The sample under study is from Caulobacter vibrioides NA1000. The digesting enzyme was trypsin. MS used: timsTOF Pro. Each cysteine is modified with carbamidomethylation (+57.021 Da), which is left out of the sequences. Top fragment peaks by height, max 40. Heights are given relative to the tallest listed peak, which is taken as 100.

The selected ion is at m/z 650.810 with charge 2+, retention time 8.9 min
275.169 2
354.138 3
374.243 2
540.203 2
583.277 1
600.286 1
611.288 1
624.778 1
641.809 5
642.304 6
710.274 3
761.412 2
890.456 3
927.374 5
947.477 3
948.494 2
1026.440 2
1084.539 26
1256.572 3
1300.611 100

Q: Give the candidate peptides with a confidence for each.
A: TDHGETSAQVAGK
Match confidence: 0.99

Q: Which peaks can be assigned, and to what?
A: 1300.61 prec+, 1084.54 y11+, 642.30 prec-NH3++, 641.81 prec-H2O++, 927.37 b9+, 947.48 y10+, 354.14 b3+, 710.27 b7-H2O+, 890.46 y9+, 761.41 y8+, 540.20 b5+, 374.24 y4+, 1026.44 b10+, 275.17 y3+, 600.29 y12++

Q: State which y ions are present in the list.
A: y3, y4, y8, y9, y10, y11 and y12.

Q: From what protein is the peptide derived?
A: Triosephosphate isomerase (tpiA, Q9A733), residues 106 to 118.

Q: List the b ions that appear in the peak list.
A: b3, b5, b9 and b10.

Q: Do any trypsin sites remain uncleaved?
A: Missed cleavages: none.